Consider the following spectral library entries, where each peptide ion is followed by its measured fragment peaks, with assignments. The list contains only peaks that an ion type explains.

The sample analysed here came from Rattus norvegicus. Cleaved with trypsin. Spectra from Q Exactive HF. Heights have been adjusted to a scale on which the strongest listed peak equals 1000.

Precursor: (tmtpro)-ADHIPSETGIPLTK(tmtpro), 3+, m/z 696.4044
(1325.702, 35) [b10+] / (1297.708, 87) [a10+] / (1212.619, 227) [b9+] / (1194.608, 132) [b9-H2O+] / (1137.585, 65) [b8-H2O+] / (1054.550, 55) [b7+] / (1036.539, 29) [b7-H2O+] / (1026.554, 34) [a7+] /
(932.611, 28) [y6+] / (925.507, 33) [b6+] / (838.475, 35) [b5+] / (762.505, 1000) [y4+] / (744.495, 81) [y4-H2O+] / (741.422, 754) [b4+] / (665.453, 127) [y3+] / (628.338, 826) [b3+] /
(600.343, 124) [a3+] / (585.290, 44) [int PSETGI] / (552.368, 354) [y2+] / (491.279, 222) [b2+] / (472.204, 142) [int PSETG] / (451.320, 190) [y1+] / (415.182, 35) [int PSET] / (376.252, 30) [b1+] /
(314.135, 68) [int PSE] / (305.215, 74) [cleaved tag] / (296.124, 62) [int PSE-H2O] / (211.144, 59) [int IP] / (185.092, 55) [int PS] / (183.149, 118) [int IP-CO] / (167.082, 30) [int PS-H2O] / (110.071, 143) [H immonium]
Certainty: 0.99